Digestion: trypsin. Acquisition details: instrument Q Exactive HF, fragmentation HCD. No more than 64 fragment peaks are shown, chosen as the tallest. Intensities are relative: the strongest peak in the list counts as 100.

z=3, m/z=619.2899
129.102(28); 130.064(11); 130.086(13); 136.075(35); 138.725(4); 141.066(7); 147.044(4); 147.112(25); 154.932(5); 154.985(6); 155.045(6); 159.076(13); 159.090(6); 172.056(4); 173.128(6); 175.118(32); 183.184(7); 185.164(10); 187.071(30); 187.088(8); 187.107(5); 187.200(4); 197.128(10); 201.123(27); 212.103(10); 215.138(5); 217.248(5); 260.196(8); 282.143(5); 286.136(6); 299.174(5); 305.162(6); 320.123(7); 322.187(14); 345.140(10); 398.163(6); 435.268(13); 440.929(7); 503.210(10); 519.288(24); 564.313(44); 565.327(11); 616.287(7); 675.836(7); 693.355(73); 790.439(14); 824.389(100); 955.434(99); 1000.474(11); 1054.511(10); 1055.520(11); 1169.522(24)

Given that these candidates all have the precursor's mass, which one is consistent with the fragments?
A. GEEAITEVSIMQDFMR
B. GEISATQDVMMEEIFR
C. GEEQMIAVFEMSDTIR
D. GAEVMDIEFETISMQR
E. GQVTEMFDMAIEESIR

Choice B (GEISATQDVMMEEIFR).

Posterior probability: 0.99
Identified fragments: 175.118 [y1], 322.187 [y2], 435.268 [y3], 564.313 [y4], 693.355 [y5], 824.389 [y6], 955.434 [y7], 1054.511 [y8], 1169.522 [y9], 187.071 [b2], 305.162 [y2-NH3], 282.143 [b3-H2O], 159.076 [a2], 173.128 [int(IS-CO)], 201.123 [int(IS)], 345.140 [int(TQD)], 1055.520 [y8 13C]